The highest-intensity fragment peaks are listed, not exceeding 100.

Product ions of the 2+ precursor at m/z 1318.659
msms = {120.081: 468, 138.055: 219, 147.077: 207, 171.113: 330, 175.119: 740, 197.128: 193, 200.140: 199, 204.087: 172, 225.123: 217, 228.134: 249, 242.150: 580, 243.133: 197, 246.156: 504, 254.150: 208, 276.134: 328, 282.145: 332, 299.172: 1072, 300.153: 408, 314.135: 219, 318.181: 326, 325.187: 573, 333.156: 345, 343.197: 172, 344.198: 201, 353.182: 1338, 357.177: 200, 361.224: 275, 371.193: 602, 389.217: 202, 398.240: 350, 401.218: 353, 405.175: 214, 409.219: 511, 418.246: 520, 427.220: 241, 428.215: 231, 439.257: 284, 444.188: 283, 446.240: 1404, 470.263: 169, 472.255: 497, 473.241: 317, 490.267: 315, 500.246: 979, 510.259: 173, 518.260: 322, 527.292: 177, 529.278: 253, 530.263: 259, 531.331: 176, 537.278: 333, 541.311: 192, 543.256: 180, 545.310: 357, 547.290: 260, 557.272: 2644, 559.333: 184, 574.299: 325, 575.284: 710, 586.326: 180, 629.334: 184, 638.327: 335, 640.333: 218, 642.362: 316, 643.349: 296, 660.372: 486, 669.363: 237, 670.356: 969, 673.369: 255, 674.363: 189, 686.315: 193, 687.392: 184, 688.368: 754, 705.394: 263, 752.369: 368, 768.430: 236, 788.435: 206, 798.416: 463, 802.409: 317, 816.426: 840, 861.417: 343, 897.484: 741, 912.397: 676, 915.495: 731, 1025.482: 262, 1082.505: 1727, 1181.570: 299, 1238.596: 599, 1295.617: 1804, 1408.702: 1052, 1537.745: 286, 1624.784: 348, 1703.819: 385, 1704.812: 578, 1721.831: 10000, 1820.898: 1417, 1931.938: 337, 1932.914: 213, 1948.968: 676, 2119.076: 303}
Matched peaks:
  1721.831 y16
  557.272 b6-H2O
  1295.617 y12
  1082.505 y9
  1820.898 y17
  446.240 int. FGLQ
  353.182 b4-H2O
  299.172 int. GLQ
  1408.702 y13
  500.246 b5-H2O
  670.356 b7-H2O
  816.426 b8
  688.368 b7
  897.484 b9-H2O
  175.119 y1
  915.495 b9
  575.284 b6
  1948.968 y18
  912.397 y7
  371.193 b4
  1238.596 y11
  242.150 int. LQ
  1704.812 y16-NH3
  325.187 int. QVP
  409.219 y3
  246.156 y2
  660.372 a7
  120.081 imm. F
  798.416 b8-H2O
  300.153 b3
  1703.819 y16-H2O
  752.369 y6
  398.240 int. GLQV
  1624.784 y15
  333.156 int. GAFG
  861.417 y16²⁺
  1931.938 y18-NH3
  638.327 y5
  537.278 y4
  282.145 b3-H2O
  171.113 int. LG
  276.134 int. GAF
  318.181 int. FGL
  518.260 b5
  490.267 a5
  2119.076 y20
  1181.570 y10
  1537.745 y14
  1025.482 y8
  547.290 a6
  228.134 int. QV
  427.220 int. PSEL
  314.135 int. PSE
  225.123 b2-H2O
  788.435 a8
  389.217 int. LGAF
  357.177 int. ELGG
  200.140 int. QV-CO
  243.133 b2
  197.128 int. VP
  343.197 a4
Sequence: ELGAFGLQVPSELGGVGLC(cam)NTQYAR [almost certain, 99%]
Mods: carbamidomethylation on C19
Calculated monoisotopic mass: 2635.3064 Da
Intensity explained: 82%
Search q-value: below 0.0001
Organism: Homo sapiens
Precursor neutral mass: 2635.303 Da
Order taken from the database: E1-L2

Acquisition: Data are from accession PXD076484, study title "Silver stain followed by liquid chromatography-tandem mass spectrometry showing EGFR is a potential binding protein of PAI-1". Source species: Homo sapiens. Sample conditions: strain: Panc-1; material: pancreatic ductal adenocarcinoma cells; treatment: pull-down with bait Flag-PAI-1; extract: anti-Flag immunoprecipitate. Protease: trypsin. These are HCD spectra acquired on Q Exactive Plus.